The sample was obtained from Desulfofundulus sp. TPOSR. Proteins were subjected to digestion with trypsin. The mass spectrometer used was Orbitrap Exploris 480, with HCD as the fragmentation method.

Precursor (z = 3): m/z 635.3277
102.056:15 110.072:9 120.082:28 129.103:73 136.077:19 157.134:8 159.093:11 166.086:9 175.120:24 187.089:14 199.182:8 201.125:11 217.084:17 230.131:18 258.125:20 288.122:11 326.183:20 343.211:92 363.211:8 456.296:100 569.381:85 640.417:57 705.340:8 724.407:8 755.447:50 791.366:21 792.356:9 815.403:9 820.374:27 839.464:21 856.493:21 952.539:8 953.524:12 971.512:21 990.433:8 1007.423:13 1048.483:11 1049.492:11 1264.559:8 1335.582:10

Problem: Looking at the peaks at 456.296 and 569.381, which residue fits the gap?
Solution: gap=113.085; residue=leucine or isoleucine (L/I); residue mass=113.084

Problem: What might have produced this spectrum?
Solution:
1. AWKFGDDIDTDAIIPAR [very strong, 99%]

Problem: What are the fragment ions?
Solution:
120.08: immonium F
159.09: immonium W
175.12: y1
217.08: int(DT)
230.13: a2
258.13: b2
288.12: int(TDA)
326.18: y3-NH3
343.21: y3
456.30: y4
569.38: y5
640.42: y6
705.34: b6
755.45: y7
820.37: b7
839.46: y8-NH3
856.49: y8
971.51: y9
1048.48: b9
1049.49: b9 M+1
1264.56: b11
1335.58: b12